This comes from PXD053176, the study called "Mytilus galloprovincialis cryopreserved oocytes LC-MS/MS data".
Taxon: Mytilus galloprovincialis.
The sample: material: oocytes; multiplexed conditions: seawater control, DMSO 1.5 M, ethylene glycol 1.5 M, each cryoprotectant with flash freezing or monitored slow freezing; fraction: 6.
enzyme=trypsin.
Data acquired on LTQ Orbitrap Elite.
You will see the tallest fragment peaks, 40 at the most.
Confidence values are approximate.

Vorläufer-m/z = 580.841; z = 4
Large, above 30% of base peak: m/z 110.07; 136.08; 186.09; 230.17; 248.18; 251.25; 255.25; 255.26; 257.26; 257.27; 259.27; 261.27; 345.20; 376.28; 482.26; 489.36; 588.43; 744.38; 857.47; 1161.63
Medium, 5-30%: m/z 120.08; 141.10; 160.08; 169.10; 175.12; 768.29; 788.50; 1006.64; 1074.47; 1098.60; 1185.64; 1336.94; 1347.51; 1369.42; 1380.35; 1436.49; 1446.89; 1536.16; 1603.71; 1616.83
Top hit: [TMT6plex]-DHVYLQLSHLPAEVLK[TMT6plex] [near certain, 99%]
Mods: a TMT 6/10/11-plex tag on the N-terminus and a TMT 6/10/11-plex tag on K16 | Molecular formula: C102[13C]8H176N24[15N]2O28 | Monoisotopic mass: 2319.3356 Da | Bonds covered: 10 of 15 | Species: Mytilus galloprovincialis
Peak identities:
110.07,immonium H
136.08,immonium Y
230.17,cleaved tag
345.20,b1
376.28,y1
482.26,b2
489.36,y2
588.43,y3
744.38,b4
788.50,y5
857.47,b5
1098.60,b7
1185.64,b8